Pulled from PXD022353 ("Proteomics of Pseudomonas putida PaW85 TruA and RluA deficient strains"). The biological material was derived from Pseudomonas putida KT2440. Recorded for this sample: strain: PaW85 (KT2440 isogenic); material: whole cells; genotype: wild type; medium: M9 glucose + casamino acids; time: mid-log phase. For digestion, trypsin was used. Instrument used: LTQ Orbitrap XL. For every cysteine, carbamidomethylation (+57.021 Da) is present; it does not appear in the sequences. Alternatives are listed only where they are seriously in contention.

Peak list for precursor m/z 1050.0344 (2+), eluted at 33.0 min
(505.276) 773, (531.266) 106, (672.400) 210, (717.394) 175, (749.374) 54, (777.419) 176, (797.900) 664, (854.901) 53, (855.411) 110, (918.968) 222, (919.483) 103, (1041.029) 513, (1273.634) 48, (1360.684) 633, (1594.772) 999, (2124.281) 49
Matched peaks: 531.266 is y5 | 1273.634 is y12 | 1360.684 is y13 +S | 749.374 is y14 2+ +H | 1594.772 is y15 +P | 797.900 is y15 2+ | 918.968 is y17 2+ +KN | 505.276 is b4 | 1041.029 is parent-H2O 2+
Best candidate: VYKNPHSGEVVETKGGNQR (good)
Chemical formula: C89H143N29O30; Monoisotopic mass: 2098.0556 Da; Mass error: -0.6 ppm; Bonds covered: 6 of 18; Order not fixed by the main ion series: V1-Y2, K3-N4, G8-K14, G15-R19